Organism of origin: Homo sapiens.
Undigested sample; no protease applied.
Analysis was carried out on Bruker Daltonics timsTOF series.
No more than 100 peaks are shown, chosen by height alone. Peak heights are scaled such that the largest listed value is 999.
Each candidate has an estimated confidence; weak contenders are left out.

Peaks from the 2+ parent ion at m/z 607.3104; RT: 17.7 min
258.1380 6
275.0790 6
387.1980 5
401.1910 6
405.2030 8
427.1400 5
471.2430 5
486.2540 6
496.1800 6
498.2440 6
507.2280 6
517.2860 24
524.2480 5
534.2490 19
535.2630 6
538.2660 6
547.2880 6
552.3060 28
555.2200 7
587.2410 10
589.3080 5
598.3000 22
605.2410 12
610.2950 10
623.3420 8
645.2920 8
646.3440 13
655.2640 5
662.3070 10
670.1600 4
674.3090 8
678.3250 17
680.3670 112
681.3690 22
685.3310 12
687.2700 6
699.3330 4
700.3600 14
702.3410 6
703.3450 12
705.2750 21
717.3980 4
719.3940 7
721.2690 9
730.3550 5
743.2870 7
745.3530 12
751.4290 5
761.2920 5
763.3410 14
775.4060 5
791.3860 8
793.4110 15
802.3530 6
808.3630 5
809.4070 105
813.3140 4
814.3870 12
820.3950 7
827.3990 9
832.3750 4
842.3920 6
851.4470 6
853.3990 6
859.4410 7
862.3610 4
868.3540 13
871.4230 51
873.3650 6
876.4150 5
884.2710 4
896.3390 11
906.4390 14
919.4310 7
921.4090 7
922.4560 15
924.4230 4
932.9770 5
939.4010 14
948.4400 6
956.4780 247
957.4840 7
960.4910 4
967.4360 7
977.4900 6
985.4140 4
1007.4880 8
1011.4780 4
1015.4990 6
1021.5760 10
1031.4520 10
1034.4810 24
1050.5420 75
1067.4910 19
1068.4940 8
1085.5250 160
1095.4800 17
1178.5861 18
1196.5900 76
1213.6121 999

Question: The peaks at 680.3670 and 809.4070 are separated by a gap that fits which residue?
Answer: The gap amounts to 129.0400; the matching residue is glutamate (E) at residue mass 129.0426.

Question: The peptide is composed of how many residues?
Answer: Number of residues: 10.

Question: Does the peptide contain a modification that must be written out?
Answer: No, none to report.

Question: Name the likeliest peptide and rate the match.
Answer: KEFEGATLRY
Confidence: near certain

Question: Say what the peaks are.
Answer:
552.3060 y4
623.3420 y5
680.3670 y6
809.4070 y7
956.4780 y8
1085.5250 y9
258.1380 b2
405.2030 b3
534.2490 b4
662.3070 b6
763.3410 b7
876.4150 b8
791.3860 y7-18
1067.4910 y9-18
387.1980 b3-18
645.2920 b6-17
745.3530 b7-18
1015.4990 b9-17
598.3000 p-18^2+
1213.6121 p
681.3690 y6 M+1
957.4840 y8 M+1
1068.4940 y9-18 M+1

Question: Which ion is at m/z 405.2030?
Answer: At m/z 405.2030 the ion is b3, which denotes the first 3 residues (KEF), charge 1+.

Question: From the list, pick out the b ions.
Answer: b2, b3, b4, b6, b7 and b8.

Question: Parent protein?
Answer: Amyloid beta precursor protein binding family B member 2 (APBB2, Q92870), residues 382 to 391.

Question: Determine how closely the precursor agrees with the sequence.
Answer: The theoretical value, m/z 607.3142, yields a relative error of -6.3 ppm.